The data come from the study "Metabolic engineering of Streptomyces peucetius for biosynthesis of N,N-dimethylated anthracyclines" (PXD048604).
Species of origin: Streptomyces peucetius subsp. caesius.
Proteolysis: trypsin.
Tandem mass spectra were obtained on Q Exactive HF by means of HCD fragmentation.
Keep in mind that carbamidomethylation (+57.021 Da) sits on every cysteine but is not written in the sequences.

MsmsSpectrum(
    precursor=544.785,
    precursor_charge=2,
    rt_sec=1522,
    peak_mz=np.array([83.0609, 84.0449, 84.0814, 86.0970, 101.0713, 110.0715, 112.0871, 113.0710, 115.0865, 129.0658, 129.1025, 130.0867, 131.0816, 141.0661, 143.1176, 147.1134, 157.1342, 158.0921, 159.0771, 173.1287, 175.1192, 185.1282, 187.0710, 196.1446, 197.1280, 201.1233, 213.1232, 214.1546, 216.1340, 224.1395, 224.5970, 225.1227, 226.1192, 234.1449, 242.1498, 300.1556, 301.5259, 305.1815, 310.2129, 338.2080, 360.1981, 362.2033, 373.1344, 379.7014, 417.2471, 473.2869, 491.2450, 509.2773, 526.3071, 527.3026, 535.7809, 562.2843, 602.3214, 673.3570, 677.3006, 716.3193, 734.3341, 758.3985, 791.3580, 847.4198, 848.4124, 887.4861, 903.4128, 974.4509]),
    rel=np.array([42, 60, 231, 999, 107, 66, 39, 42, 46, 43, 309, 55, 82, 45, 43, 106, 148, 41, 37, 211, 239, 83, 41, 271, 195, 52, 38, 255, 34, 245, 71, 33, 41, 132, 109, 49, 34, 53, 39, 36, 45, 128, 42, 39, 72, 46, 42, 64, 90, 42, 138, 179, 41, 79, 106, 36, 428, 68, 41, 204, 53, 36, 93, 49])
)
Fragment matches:
147.1134	y1 +K
234.1449	y2 +S
305.1815	y3 +A
362.2033	y4 +G
491.2450	y5 +E
562.2843	y6 +A
677.3006	y7 +D
734.3341	y8 +G
847.4198	y9 +I
242.1498	b2 +QL
129.1025	y1-H2O
130.0867	y1-NH3
216.1340	y2-H2O
716.3193	y8-H2O
224.1395	b2-H2O
225.1227	b2-NH3
338.2080	b3-NH3
509.2773	b5-H2O
101.0713	a1
214.1546	a2
535.7809	precursor-H2O²⁺
129.0658	int(GA)
131.0816	int(AS-CO)
141.0661	int(AS-H2O)
159.0771	int(AS)
187.0710	int(DA)
373.1344	int(GDAE)
84.0449	imm E-H2O
84.0814	imm K-NH3
86.0970	imm L/I
Top hit: QLIGDAEGASK
Assignment confidence: 0.99
Molecular formula: C45H77N13O18 | Monoisotopic mass: 1087.5510 Da | Share of listed intensity explained: 63% | Backbone bonds with an ion: 9 of 10 | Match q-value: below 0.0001 | Observed mass: 1087.555 Da
Probably co-isolated: IADDAELGAGR, 2+, precursor 544.27. Ions: y1 175.1192, b2 185.1282, b3 300.1556, y4 360.1981, y6 602.3214, y9 903.4128, y10 974.4509